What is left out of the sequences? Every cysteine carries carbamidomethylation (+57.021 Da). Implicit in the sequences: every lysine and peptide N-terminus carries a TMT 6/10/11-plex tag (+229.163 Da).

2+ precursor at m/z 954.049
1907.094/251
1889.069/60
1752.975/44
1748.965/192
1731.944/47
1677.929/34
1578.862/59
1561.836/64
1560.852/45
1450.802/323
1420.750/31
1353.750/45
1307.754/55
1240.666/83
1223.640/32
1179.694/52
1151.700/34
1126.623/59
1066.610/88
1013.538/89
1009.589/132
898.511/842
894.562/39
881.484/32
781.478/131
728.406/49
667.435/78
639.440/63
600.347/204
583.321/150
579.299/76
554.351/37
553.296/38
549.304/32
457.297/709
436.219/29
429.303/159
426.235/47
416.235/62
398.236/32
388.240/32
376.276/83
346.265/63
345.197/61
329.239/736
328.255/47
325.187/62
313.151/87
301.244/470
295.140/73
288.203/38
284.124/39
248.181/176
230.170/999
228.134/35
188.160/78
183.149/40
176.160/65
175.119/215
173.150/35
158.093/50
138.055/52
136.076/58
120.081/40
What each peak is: 230.170: tag ion; 898.511: y8; 329.239: b1; 457.297: b2; 301.244: a1; 1450.802: y13; 1907.094: p; 175.119: y1; 600.347: y5; 429.303: a2; 583.321: y5-NH3; 1009.589: b7; 781.478: b5; 1013.538: y9; 1066.610: b8; 313.151: internal QPS; 1240.666: y11; 667.435: b4; 295.140: internal QPS-H2O; 1561.836: y14-NH3; 639.440: a4; 325.187: internal PLN; 1578.862: y14; 1126.623: y10; 1307.754: b10; 1179.694: b9; 158.093: y1-NH3; 728.406: y6; 426.235: internal LQPS; 1353.750: y12; 1560.852: y14-H2O; 894.562: b6; 553.296: internal PLNLD; 288.203: y2; 554.351: b3; 228.134: internal LN; 1151.700: a9; 881.484: y8-NH3; 1223.640: y11-NH3
Putative IDs:
1. VQPLNLDGLQPSQLR | near certain, 99%
Bonds covered: 12 of 14

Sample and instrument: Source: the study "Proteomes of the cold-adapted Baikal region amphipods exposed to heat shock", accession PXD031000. Sample conditions: organism: Eulimnogammarus cyaneus; material: whole body; mixed conditions: heat shock (24.6 °C, 24 h), control 6 °C before and after exposition, pooled reference. Protein digestion was performed with trypsin. Spectra were acquired on Q Exactive. Charge deconvolution was applied to those fragments whose charge was readable.